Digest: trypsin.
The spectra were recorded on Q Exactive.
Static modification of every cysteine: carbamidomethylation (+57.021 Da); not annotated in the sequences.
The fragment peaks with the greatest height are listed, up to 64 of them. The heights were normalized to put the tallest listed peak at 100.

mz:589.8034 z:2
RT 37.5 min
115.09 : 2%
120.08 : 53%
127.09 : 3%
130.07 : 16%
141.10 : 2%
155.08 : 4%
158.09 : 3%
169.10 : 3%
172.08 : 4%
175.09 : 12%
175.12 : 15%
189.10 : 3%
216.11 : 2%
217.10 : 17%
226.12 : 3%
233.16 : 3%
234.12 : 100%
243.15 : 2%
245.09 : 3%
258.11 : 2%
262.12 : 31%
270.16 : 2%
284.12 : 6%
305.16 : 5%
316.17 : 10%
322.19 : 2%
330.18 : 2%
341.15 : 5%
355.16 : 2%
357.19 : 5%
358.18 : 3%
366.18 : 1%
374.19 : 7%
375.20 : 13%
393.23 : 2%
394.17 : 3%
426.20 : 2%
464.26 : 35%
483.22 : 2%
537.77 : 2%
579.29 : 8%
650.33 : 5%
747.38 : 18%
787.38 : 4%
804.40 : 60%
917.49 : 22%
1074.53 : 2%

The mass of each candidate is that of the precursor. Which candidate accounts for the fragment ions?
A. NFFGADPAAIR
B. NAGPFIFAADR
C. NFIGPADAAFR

The peptide is NFIGPADAAFR (C). Matched b and y ions by option: 3 for A, 3 for B and 12 for C.

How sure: 99%
Ion assignments: 120.08 (immonium F) | 127.09 (internal GP-CO) | 141.10 (internal PA-CO) | 155.08 (internal GP) | 158.09 (y1-NH3) | 169.10 (internal PA) | 175.12 (y1) | 226.12 (internal GPA) | 234.12 (a2) | 245.09 (b2-NH3) | 258.11 (internal ADA) | 262.12 (b2) | 284.12 (internal PAD) | 305.16 (y2-NH3) | 322.19 (y2) | 341.15 (internal GPAD) | 355.16 (internal PADA) | 357.19 (b3-H2O) | 358.18 (b3-NH3) | 374.19 (y7++) | 375.20 (b3) | 393.23 (y3) | 426.20 (internal PADAA) | 464.26 (y4) | 579.29 (y5) | 650.33 (y6) | 747.38 (y7) | 787.38 (y8-NH3) | 804.40 (y8) | 917.49 (y9)